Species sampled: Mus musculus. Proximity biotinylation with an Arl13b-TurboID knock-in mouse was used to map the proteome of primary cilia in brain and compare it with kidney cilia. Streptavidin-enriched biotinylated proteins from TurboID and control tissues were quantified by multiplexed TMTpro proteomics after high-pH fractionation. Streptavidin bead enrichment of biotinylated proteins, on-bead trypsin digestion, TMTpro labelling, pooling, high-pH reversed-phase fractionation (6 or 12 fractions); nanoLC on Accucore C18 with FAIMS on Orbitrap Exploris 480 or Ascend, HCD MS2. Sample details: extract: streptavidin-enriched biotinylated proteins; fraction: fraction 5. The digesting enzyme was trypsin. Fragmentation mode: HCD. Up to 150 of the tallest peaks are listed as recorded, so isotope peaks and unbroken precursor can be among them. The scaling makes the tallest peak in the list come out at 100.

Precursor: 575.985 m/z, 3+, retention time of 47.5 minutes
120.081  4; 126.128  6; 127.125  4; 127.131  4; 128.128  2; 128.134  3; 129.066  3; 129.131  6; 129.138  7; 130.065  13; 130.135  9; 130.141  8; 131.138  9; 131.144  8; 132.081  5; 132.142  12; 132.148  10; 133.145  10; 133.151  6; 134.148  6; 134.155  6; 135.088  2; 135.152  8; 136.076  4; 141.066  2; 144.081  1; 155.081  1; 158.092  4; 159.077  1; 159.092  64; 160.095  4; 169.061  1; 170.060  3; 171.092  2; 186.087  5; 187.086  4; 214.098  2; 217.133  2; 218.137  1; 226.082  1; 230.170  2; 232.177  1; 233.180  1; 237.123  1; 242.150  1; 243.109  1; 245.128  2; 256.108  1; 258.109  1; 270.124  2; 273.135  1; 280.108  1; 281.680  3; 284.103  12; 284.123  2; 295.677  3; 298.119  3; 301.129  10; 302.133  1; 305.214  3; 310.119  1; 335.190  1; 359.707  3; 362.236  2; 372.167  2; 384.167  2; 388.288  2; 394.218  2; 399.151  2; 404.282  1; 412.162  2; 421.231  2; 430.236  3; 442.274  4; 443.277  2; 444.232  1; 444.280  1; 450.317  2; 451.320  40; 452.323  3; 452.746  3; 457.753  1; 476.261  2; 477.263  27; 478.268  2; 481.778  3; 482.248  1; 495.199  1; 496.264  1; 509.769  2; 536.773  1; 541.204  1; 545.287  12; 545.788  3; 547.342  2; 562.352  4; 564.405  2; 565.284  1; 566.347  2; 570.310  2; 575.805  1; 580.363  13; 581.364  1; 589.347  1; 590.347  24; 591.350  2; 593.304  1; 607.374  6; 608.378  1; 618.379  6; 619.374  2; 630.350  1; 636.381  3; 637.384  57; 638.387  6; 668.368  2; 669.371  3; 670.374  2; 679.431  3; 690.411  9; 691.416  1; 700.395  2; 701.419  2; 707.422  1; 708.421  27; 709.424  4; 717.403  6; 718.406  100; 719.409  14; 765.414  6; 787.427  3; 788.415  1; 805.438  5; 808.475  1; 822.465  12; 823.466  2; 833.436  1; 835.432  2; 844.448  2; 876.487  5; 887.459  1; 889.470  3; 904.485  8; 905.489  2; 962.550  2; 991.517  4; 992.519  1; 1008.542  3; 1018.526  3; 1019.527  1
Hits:
- (tmtpro)-GDLQWNAGEK(tmtpro), 0.99
Formula: C64[13C]14H122N16[15N]4O23; Theoretical neutral mass: 1724.9343 Da; Bond coverage: 9 of 9; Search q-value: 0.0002; Protein: Clathrin coat assembly protein AP180 (Snap91, Q61548); Observed mass: 1724.933 Da; Order not fixed by the main ion series: none
Ions assigned:
| m/z | ion |
|---|---|
| 126.13 | reporter ion |
| 127.13 | reporter ion |
| 127.13 | reporter ion |
| 128.13 | reporter ion |
| 128.13 | reporter ion |
| 129.07 | internal AG |
| 129.13 | reporter ion |
| 129.14 | reporter ion |
| 130.14 | reporter ion |
| 130.14 | reporter ion |
| 131.14 | reporter ion |
| 131.14 | reporter ion |
| 132.14 | reporter ion |
| 132.15 | reporter ion |
| 133.15 | reporter ion |
| 133.15 | reporter ion |
| 134.15 | reporter ion |
| 134.16 | reporter ion |
| 135.15 | reporter ion |
| 158.09 | internal NA-CO |
| 159.09 | imm W |
| 160.10 | imm W isotope |
| 186.09 | internal NA |
| 242.15 | internal LQ |
| 243.11 | internal NAG |
| 258.11 | internal AGE |
| 273.14 | internal WN-CO |
| 281.68 | y2-H2O++ |
| 301.13 | internal WN |
| 302.13 | internal WN isotope |
| 305.21 | tag ion |
| 362.24 | b1 |
| 372.17 | internal WNA |
| 451.32 | y1 |
| 452.32 | y1 isotope |
| 477.26 | b2 |
| 478.27 | b2 isotope |
| 496.26 | y6-NH3++ |
| 562.35 | a3 |
| 570.31 | p-NH3+++ |
| 580.36 | y2 |
| 581.36 | y2 isotope |
| 590.35 | b3 |
| 591.35 | b3 isotope |
| 619.37 | y3-H2O |
| 637.38 | y3 |
| 638.39 | y3 isotope |
| 690.41 | y4-H2O |
| 691.42 | y4-H2O isotope |
| 700.40 | b4-H2O |
| 708.42 | y4 |
| 709.42 | y4 isotope |
| 718.41 | b4 |
| 719.41 | b4 isotope |
| 805.44 | y5-NH3 |
| 822.47 | y5 |
| 823.47 | y5 isotope |
| 876.49 | a5 |
| 887.46 | b5-NH3 |
| 904.49 | b5 |
| 905.49 | b5 isotope |
| 991.52 | y6-NH3 |
| 992.52 | y6-NH3 isotope |
| 1008.54 | y6 |
| 1018.53 | b6 |
| 1019.53 | b6 isotope |